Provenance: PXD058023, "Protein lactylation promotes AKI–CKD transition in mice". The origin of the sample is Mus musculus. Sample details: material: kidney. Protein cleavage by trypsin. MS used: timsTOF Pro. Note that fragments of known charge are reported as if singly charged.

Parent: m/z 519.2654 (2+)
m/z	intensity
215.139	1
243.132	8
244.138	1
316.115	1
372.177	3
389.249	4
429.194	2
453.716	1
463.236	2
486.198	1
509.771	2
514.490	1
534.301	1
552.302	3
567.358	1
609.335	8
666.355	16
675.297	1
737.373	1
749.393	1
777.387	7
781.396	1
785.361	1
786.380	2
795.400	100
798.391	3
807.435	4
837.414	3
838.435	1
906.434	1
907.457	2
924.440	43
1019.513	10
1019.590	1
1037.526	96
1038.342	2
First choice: IEEGGYK[+86.0368]R
Posterior probability: 90%
Mods: hydroxyisobutyrylation on K7
Molecular formula: C45H72N12O16
Monoisotopic mass: 1036.5189 Da
Precursor error: -2.6 ppm
Intensity explained: 87%
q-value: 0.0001
Protein match: NAD-capped RNA hydrolase NUDT12 (Nudt12, Q9DCN1)
Residues: 293-300
Order not fixed by the main ion series: G5-Y6, K7-R8
Peak identities:
ion	m/z
y6	795.400
precursor	1037.526
y7	924.440
y5	666.355
b2	243.132
y4	609.335
y6-H2O	777.387
y2	389.249
b3	372.177
b4	429.194
y7-H2O	906.434
y7-H2O++	453.716
y3-H2O	534.301
a2	215.139
EEG internal	316.115